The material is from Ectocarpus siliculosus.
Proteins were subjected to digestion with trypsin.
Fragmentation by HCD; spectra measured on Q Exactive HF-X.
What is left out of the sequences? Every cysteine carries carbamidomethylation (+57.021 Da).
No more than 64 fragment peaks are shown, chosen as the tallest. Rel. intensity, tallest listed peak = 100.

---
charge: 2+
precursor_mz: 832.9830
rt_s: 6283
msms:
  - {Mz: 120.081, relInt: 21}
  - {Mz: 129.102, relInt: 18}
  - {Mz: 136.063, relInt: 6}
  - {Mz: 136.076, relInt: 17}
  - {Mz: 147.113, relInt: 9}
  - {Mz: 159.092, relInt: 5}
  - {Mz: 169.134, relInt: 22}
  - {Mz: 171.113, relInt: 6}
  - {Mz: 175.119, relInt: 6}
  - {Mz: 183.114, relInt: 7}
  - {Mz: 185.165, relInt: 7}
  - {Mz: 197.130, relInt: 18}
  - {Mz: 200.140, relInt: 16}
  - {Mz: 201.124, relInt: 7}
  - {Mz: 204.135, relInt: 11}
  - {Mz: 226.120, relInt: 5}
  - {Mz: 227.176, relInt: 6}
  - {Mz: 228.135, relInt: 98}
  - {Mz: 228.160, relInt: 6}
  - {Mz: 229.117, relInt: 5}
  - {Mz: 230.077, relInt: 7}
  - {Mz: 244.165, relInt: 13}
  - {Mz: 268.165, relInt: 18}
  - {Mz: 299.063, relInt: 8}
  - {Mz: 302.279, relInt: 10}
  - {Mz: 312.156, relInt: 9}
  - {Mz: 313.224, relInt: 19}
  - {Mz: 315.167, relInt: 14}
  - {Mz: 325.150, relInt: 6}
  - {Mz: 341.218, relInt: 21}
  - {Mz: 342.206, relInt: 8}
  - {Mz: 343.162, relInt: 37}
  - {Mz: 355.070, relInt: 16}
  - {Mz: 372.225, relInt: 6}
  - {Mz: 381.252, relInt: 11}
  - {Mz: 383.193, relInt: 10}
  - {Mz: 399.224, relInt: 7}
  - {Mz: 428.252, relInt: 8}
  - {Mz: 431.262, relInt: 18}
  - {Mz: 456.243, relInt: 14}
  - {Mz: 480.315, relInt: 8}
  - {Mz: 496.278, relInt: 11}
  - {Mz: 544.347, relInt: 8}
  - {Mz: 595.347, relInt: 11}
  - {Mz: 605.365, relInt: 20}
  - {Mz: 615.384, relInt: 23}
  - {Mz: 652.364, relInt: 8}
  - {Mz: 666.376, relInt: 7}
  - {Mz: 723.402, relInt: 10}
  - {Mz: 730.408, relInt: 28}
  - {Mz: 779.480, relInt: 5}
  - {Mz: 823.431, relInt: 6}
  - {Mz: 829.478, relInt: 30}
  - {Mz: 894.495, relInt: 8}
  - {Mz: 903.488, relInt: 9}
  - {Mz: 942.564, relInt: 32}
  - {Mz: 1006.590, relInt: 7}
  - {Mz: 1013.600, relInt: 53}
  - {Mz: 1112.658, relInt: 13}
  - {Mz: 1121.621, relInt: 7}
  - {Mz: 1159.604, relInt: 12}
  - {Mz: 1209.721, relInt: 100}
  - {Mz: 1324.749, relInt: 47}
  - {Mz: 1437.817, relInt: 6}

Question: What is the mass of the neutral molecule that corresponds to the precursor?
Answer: The neutral mass is 1663.951 Da, from (m/z − 1.00728) × 2.

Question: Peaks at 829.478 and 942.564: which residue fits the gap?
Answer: Gap 113.086: leucine or isoleucine (L/I), residue mass 113.084.

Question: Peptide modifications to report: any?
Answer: None.

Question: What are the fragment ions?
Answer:
y1	147.113
y2	204.135
y4	431.262
y5	544.347
y6	615.384
y7	730.408
y8	829.478
y9	942.564
y10	1013.600
y12	1209.721
y12^2	605.365
y13	1324.749
b3	228.135
b4	341.218
b5	456.243
b7	652.364
b8	723.402
b12	1121.621
y1-H2O	129.102
a3	200.140
a4	313.224
a5	428.252
internal-PV-CO	169.134
internal-GI	171.113
internal-PV	197.130
internal-ID-CO	201.124
internal-II	227.176
internal-ID	229.117
internal-PVA	268.165
internal-DPV	312.156
internal-PVAL	381.252
internal-DPVA	383.193
internal-GIID	399.224
internal-PVALV	480.315
internal-PVALVD	595.347

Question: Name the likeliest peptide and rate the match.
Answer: GGIIDPVALVDALNLGK
How sure: 0.99

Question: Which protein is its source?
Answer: D-3-phosphoglycerate dehydrogenase (PDGH, D7FLK7), residues 272 to 288.

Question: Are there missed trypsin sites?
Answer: Zero missed sites.